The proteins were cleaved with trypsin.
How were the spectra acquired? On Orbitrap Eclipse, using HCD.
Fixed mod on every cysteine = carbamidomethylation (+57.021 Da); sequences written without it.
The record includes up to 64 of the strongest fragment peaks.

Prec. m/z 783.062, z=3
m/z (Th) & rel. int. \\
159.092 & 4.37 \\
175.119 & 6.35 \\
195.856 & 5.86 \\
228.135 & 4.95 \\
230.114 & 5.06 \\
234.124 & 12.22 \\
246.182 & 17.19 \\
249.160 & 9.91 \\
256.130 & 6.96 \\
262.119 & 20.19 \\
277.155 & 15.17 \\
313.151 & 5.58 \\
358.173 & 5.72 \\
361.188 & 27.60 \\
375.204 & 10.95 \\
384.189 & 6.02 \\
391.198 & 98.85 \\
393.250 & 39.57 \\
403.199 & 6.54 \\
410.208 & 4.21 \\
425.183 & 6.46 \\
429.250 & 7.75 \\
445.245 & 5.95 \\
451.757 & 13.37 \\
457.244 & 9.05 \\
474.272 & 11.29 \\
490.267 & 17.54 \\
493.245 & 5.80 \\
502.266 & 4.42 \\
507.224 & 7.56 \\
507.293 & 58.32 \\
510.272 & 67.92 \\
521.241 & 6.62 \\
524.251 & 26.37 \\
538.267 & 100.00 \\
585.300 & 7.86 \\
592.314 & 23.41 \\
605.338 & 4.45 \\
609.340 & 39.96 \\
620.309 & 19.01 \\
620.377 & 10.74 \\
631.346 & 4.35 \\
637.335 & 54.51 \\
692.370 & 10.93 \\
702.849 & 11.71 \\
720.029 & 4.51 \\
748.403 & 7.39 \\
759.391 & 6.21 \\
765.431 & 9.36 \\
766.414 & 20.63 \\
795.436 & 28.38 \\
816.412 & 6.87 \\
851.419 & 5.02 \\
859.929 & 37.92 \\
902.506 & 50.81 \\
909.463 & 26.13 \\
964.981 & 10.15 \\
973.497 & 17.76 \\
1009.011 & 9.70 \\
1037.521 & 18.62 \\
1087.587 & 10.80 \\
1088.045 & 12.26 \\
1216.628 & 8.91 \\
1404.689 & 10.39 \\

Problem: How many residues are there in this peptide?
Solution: 23 amino acid residues.

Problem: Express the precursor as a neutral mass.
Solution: 2346.164 Da, where the mass equals 3 times (m/z − 1.00728).

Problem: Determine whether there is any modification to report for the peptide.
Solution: None.

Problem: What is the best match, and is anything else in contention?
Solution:
1. ATTGAQVSNLGMENAPLSSTNKR (confidence 99%)

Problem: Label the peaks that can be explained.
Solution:
y(1): 175.119
internal TGA: 230.114
b(3)-H2O: 256.130
b(4)-H2O: 313.151
internal TGAQ: 358.173
b(5)-H2O: 384.189
y(8)^2: 451.757
y(5): 605.338
y(6): 692.370
y(13)^2: 702.849
y(14)^2: 759.391
y(15)^2: 816.412
y(16)-NH3^2: 851.419
y(16)^2: 859.929
y(8): 902.506
y(17)^2: 909.463
y(18)-NH3^2: 964.981
y(18)^2: 973.497
y(19)^2: 1009.011
y(20)^2: 1037.521
y(10): 1087.587
y(21)^2: 1088.045
y(11): 1216.628
y(13): 1404.689

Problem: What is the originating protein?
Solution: Spermatogenesis associated, serine-rich 2 (Spats2, A0A8C2LTY8), residues 211 to 233.

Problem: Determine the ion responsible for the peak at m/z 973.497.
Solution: Identity of m/z 973.497: y(18)^2 - the last 18 residues (QVSNLGMENAPLSSTNKR), charge 2+.

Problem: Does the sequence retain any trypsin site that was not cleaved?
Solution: The enzyme failed to cut after K22, giving a count of 1.